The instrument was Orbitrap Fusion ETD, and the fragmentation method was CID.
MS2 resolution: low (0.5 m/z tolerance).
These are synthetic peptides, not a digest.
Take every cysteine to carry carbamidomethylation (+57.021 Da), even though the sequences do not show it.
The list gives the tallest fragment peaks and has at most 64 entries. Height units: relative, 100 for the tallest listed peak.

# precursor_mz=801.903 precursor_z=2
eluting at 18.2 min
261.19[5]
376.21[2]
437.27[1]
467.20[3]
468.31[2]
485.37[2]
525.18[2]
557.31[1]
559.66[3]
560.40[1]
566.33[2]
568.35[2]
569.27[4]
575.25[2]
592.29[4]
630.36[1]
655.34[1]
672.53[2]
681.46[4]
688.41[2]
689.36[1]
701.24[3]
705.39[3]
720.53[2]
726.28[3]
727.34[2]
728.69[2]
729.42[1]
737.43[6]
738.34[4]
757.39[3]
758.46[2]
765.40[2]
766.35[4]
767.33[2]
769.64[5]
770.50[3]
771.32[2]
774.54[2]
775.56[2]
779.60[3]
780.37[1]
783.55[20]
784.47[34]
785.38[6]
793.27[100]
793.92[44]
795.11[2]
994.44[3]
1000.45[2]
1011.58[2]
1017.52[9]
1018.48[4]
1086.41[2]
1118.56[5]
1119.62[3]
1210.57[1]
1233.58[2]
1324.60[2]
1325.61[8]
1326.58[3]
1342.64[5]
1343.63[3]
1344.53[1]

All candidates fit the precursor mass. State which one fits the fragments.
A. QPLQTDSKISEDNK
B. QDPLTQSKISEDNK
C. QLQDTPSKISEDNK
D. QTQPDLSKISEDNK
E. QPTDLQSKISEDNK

Candidate C: QLQDTPSKISEDNK. Matched b and y ions stand at 12 for A, 11 for B, 15 for C, 10 for D and 11 for E.

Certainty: 99%
Assignments: {"261.19": "y2", "376.21": "y3", "592.29": "y5", "705.39": "y6", "1017.52": "y9", "1118.56": "y10", "681.46": "y12²⁺", "1011.58": "b9", "1342.64": "b12", "467.20": "b4-H2O", "569.27": "b5-NH3", "1324.60": "b12-H2O", "1325.61": "b12-NH3", "793.27": "parent-H2O²⁺", "1018.48": "y9 iso1", "1119.62": "y10 iso1", "1326.58": "b12-NH3 iso1"}